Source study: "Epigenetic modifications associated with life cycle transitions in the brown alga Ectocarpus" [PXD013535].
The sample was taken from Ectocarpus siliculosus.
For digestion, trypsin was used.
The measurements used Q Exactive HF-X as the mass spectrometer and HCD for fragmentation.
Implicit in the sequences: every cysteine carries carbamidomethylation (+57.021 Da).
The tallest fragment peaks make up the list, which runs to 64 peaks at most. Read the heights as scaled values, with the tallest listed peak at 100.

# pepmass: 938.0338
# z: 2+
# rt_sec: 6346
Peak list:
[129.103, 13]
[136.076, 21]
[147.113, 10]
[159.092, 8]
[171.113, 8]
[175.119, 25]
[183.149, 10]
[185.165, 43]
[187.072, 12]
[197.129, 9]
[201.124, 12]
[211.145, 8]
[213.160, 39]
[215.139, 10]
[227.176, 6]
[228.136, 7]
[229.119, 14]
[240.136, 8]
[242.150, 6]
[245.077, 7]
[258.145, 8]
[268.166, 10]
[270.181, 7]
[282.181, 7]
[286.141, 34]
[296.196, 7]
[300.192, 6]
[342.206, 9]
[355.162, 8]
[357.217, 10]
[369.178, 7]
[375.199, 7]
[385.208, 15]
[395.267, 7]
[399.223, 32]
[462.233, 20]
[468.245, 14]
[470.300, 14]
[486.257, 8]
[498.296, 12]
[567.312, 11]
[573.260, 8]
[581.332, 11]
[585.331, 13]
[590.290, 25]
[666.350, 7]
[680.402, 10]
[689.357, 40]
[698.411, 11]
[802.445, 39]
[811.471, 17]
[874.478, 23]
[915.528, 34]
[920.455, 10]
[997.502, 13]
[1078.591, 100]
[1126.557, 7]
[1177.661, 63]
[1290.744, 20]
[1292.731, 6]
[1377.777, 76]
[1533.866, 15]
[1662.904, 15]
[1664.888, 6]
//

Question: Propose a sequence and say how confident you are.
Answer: IVEGVSLVYLLVQSAER, 0.99

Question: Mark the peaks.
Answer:
- immonium Y, 136.076
- y1, 175.119
- a2, 185.165
- EG internal, 187.072
- SL internal, 201.124
- b2, 213.160
- LL internal, 227.176
- VQ internal, 228.136
- VE internal, 229.119
- VSL-H2O internal, 282.181
- VEG internal, 286.141
- VSL internal, 300.192
- b3, 342.206
- GVSL internal, 357.217
- y3, 375.199
- VEGV internal, 385.208
- b4, 399.223
- y4, 462.233
- a5, 470.300
- b5, 498.296
- b6-H2O, 567.312
- y5-NH3, 573.260
- b6, 585.331
- y5, 590.290
- b7-H2O, 680.402
- y6, 689.357
- b7, 698.411
- y7, 802.445
- y8, 915.528
- y9, 1078.591
- y10, 1177.661
- y11, 1290.744
- y12, 1377.777
- y14, 1533.866
- y15, 1662.904

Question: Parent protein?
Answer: Insulysin (Esi_0007_0230, D8LRX2), residues 643 to 659.

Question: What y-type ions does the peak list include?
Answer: y1, y3, y4, y5, y6, y7, y8, y9, y10, y11, y12, y14 and y15.

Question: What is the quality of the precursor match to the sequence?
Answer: m/z calculated: 938.0329. Resulting error: +0.9 ppm.

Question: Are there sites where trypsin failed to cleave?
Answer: Zero missed sites.